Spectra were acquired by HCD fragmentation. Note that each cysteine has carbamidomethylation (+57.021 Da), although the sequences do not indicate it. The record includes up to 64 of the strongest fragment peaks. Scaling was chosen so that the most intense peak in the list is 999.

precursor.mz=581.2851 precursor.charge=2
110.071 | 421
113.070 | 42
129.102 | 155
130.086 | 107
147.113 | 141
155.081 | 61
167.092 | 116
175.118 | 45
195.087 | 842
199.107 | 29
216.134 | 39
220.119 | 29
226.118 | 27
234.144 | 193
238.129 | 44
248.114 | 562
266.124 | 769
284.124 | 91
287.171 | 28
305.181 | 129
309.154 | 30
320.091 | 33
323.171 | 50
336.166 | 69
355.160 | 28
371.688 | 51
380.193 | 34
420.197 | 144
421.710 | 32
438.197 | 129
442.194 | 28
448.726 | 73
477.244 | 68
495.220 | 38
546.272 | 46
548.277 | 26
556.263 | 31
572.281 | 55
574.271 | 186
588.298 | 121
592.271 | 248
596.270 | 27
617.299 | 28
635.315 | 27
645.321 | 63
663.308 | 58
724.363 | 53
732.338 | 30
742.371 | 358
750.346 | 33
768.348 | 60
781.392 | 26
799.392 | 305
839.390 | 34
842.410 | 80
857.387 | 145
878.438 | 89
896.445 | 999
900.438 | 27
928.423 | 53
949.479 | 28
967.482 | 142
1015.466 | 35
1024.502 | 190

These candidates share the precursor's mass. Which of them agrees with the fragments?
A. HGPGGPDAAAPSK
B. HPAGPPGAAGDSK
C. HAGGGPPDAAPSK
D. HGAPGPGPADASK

Choice D, HGAPGPGPADASK.

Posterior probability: 99%
Peaks accounted for:
147.113	y1
234.144	y2
305.181	y3
588.298	y6
645.321	y7
799.392	y9
896.445	y10
448.726	y10++
967.482	y11
1024.502	y12
195.087	b2
266.124	b3
420.197	b5
574.271	b7
336.166	b8++
371.688	b9++
857.387	b10
928.423	b11
1015.466	b12
129.102	y1-H2O
130.086	y1-NH3
216.134	y2-H2O
287.171	y3-H2O
878.438	y10-H2O
949.479	y11-H2O
248.114	b3-H2O
556.263	b7-H2O
167.092	a2
238.129	a3
572.281	p-H2O++
155.081	PG internal
226.118	GAP internal
284.124	PAD internal
309.154	PGPG internal
323.171	APGP internal
355.160	PADA internal
438.197	PGPAD internal
442.194	PADAS internal
477.244	PGPGPA internal
110.071	imm(H)